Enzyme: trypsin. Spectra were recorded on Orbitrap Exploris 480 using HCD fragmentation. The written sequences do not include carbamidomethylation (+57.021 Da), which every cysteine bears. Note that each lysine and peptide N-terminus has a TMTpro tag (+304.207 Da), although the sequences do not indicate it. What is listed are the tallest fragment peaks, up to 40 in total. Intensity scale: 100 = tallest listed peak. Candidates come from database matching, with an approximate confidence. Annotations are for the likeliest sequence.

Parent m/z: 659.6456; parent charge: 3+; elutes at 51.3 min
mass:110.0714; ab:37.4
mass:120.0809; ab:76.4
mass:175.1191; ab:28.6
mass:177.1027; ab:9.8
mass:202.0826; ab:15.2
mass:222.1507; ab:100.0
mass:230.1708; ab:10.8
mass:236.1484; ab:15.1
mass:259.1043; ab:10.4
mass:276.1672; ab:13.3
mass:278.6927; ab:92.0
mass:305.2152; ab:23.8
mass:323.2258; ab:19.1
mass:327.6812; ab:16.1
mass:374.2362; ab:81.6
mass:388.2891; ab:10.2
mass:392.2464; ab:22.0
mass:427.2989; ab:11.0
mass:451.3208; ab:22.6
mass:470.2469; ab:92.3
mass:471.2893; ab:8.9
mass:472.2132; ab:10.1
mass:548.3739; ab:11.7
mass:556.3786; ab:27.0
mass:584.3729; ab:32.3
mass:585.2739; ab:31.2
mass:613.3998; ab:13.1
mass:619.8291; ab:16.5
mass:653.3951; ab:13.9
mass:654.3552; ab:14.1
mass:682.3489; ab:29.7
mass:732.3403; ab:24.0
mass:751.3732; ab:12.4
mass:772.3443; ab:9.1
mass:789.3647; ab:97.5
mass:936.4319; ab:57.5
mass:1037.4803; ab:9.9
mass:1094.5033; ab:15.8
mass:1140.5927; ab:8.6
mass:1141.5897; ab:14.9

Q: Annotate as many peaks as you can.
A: 175.1191: y1+; 276.1672: y2+; 470.2469: y4+; 585.2739: y5+; 732.3403: y6+; 789.3647: y7+; 936.4319: y8+; 1037.4803: y9+; 1094.5033: y10+; 472.2132: b1+; 682.3489: b3+; 772.3443: y7-NH3+; 471.2893: b2-H3PO4+; 584.3729: b3-H3PO4+; 751.3732: b4-H2O+; 654.3552: a3+; 202.0826: int SN; 259.1043: int SNG; 110.0714: imm(H); 120.0809: imm(F); 305.2152: tag ion

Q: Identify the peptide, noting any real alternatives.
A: S[+79.9663]PISNGTFGFDGHTR
Confidence: 99%